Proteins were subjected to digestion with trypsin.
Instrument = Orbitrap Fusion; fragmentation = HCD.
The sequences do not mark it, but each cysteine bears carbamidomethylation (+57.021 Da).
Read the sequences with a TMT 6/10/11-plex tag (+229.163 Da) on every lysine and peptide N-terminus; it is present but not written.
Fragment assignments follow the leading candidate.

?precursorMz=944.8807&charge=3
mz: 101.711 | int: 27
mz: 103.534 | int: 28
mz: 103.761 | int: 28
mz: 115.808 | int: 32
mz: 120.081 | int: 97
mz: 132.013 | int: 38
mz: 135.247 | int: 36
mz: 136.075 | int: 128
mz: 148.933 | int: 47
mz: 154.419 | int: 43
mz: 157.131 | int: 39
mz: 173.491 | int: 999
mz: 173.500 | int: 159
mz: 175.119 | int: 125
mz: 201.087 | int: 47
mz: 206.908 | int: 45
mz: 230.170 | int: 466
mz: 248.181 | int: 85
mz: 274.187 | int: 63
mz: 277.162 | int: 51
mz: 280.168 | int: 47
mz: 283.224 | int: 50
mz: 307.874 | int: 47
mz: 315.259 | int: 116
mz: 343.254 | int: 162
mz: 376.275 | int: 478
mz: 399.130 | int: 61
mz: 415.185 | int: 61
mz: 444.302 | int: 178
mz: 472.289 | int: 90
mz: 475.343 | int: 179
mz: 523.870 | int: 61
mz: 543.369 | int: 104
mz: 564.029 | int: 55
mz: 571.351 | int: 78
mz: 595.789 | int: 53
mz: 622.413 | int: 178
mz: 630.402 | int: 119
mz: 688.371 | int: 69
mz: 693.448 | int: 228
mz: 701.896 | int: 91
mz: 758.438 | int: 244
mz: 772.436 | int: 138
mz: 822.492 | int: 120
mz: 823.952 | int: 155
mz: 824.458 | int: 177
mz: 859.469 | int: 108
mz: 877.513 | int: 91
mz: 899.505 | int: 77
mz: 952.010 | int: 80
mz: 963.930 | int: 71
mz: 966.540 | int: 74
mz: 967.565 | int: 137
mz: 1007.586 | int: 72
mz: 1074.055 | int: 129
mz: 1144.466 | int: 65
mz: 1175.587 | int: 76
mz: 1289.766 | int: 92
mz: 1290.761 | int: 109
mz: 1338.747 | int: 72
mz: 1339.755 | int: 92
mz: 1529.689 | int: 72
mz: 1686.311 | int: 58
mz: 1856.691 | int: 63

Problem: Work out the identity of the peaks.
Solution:
175.119	y1
274.187	y2
472.289	y4
571.351	y5
966.540	y8
1289.766	y11
967.565	y15^2
343.254	b1
444.302	b2
543.369	b3
630.402	b4
899.505	b7
772.436	b11^2
877.513	b13^2
1007.586	b15^2
315.259	a1
120.081	imm(F)
230.170	whole tag
1290.761	y11 isotope

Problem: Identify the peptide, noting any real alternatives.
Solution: LTVSPGDSEAKPLIFTFVPTVR, very high
Further peaks fit a co-eluting peptide: LTEDEVEKLMAGQEDSNGCINYEAFVK [z=4] - y1 376.275, y2 475.343, y3 622.413, b4 688.371, y4 693.448, y5 822.492